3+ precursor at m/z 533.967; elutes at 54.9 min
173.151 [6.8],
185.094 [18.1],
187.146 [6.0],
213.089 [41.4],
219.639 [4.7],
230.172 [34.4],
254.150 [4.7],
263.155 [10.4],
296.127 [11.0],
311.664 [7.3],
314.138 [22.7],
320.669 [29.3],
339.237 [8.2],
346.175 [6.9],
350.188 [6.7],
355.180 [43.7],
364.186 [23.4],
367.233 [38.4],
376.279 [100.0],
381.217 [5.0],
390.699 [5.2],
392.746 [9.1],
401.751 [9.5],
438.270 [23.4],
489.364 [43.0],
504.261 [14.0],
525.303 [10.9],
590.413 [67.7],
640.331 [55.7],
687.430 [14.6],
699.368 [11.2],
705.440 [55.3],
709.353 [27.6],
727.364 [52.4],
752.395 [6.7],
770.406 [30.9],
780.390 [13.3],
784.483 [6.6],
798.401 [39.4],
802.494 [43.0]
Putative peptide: (tmt)-HASDSAPDTIK(tmt) (0.99)
Calculated mass: 1598.8670 Da | Explained intensity: 95% | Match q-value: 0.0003 | Protein's organism: Desulfitobacterium hafniense | Measured neutral mass: 1598.879 Da
Matched peaks:
185.094 PD-CO internal
213.089 PD internal
219.639 b2 2+
230.172 tag ion
254.150 b3-H2O 2+
263.155 b3 2+
296.127 PDT-H2O internal
311.664 b4-H2O 2+
314.138 PDT internal
320.669 b4 2+
339.237 a1
355.180 b5-H2O 2+
364.186 b5 2+
367.233 b1
376.279 y1
390.699 b6-H2O 2+
392.746 y5-H2O 2+
401.751 y5 2+
438.270 b2
489.364 y2
525.303 b3
590.413 y3
640.331 b4
687.430 y4-H2O
699.368 a5
705.440 y4
709.353 b5-H2O
727.364 b5
770.406 a6
780.390 b6-H2O
784.483 y5-H2O
798.401 b6
802.494 y5

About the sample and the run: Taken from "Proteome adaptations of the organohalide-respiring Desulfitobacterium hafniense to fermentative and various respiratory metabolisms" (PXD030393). Sample species: Desulfitobacterium hafniense DCB-2. The sample: strain: DCB-2; material: cells; extract: OFF-Gel peptide fraction; fraction: 04. The protease here was trypsin. Mass spectrometer: Orbitrap Fusion Lumos. Fragmentation method: HCD.